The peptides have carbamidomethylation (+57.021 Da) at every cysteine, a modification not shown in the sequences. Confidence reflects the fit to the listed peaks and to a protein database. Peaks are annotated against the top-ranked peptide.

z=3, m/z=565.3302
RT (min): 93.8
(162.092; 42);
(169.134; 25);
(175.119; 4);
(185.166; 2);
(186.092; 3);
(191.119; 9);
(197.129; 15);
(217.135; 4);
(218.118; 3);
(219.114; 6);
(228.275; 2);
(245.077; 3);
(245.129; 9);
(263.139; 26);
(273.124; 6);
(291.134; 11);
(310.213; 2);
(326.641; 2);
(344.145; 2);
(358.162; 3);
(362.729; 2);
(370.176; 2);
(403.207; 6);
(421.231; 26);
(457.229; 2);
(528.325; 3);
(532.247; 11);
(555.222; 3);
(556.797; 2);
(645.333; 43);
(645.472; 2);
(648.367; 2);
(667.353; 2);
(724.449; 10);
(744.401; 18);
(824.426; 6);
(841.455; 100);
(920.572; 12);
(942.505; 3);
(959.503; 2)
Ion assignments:
175.12  y1
191.12  a2
219.11  b2
362.73  y6(2+)
528.33  y4
724.45  y6
920.57  y8
Leading candidate: AFVDELVPVPVPQKR
How sure: 90%
Monoisotopic mass: 1692.9563 Da | Cleavages seen: 5 of 14 | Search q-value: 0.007 | Precursor neutral mass: 1692.969 Da | Order not shown by the fragments: A1-F2, V3-V7, P8-V9, P10-V11, P12-K14

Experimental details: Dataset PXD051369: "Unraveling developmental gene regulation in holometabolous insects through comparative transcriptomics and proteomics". The sample was taken from Bombyx mori. Experimental condition: material: whole animal; time: pupa, day 3 post-pupation; stage: pupa. The proteins were cleaved with trypsin. Measured on Orbitrap Exploris 480 (HCD).